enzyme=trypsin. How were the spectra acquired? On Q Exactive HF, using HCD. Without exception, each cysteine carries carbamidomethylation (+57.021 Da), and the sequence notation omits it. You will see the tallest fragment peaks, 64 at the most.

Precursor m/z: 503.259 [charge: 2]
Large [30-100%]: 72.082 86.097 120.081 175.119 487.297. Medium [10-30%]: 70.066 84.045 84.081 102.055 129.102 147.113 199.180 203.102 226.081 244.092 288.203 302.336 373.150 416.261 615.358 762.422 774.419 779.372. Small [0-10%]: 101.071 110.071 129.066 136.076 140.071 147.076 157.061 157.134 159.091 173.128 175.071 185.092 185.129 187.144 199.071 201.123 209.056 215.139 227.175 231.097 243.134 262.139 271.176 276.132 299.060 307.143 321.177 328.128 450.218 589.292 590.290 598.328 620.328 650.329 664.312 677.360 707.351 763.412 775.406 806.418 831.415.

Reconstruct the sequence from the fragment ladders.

From precursor m/z 503.259 and charge 2+, the neutral mass comes to 1004.503 Da.

y series | from C-terminus | start H2O + H+ (19.018):
y1 175.119: +156.101 = R
y2 288.203: +113.084 = L/I
y3 416.261: +128.058 = Q
y4 487.297: +71.036 = A
y5 615.358: +128.061 = Q
y6 762.422: +147.064 = F
Intact peptide (MH+) less the final y ion: 243.09 = a mass that would fit D + Q, or E + N, or G + W

These singly charged ions give only part of the sequence: <243.09>FQAQLR. Read L as L or I.

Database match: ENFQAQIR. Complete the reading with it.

243.09 Da is EN, whose residues add up to 243.086.
Whole peptide: calculated 1004.504 Da, measured 1004.503.

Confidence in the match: 0.99
Fragment ions: E-H2O immonium at 84.045, L/I immonium at 86.097, Q immonium at 101.071, a1 at 102.055, F immonium at 120.081, y1 at 175.119, b2-H2O at 226.081, b2 at 244.092, y2-NH3 at 271.176, internal FQ at 276.132, y2 at 288.203, b3-H2O at 373.150, y3 at 416.261, y4 at 487.297, y5-NH3 at 598.328, y5 at 615.358, y6 at 762.422